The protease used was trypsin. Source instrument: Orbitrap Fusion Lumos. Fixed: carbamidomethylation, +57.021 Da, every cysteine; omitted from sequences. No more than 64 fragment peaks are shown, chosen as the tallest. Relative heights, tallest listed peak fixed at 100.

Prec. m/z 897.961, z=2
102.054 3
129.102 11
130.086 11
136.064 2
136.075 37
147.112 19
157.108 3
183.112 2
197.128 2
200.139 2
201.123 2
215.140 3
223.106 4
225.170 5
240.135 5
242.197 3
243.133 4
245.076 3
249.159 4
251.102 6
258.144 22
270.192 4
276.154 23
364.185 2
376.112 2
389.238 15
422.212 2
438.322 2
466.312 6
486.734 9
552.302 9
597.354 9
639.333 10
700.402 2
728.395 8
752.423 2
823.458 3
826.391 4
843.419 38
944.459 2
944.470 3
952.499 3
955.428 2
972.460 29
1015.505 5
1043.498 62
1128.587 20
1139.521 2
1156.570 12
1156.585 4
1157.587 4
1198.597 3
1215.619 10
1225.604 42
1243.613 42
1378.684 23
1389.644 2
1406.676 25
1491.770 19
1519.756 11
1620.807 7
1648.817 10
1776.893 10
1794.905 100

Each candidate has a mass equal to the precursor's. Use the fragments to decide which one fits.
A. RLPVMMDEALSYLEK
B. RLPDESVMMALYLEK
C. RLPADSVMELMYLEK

A, RLPVMMDEALSYLEK. Matched b and y fragment ions: 22 for A, 9 for B and 9 for C.

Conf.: 0.99
Peak assignments: imm. E (102.054) | y1-18 (129.102) | y1-17 (130.086) | imm. Y (136.075) | y1 (147.112) | internal-LS-18 (183.112) | internal-PV (197.128) | internal-LS (201.123) | internal-LE-28 (215.140) | internal-SY-28 (223.106) | a2 (242.197) | internal-LE (243.133) | internal-DE (245.076) | internal-SY (251.102) | y2-18 (258.144) | b2 (270.192) | y2 (276.154) | internal-LSY (364.185) | y3 (389.238) | b7(2+) (422.212) | b4 (466.312) | b8(2+) (486.734) | y4 (552.302) | b5 (597.354) | y5 (639.333) | a6 (700.402) | b6 (728.395) | y6 (752.423) | y7 (823.458) | b7-17 (826.391) | b7 (843.419) | a8 (944.470) | y8 (952.499) | b8-17 (955.428) | b8 (972.460) | a9 (1015.505) | b9 (1043.498) | a10 (1128.587) | b10 (1156.585) | b10 isotope (1157.587) | a11 (1215.619) | b11-18 (1225.604) | b11 (1243.613) | a12 (1378.684) | b12-17 (1389.644) | b12 (1406.676) | a13 (1491.770) | b13 (1519.756) | y14-18 (1620.807) | b14 (1648.817) | precursor (1794.905)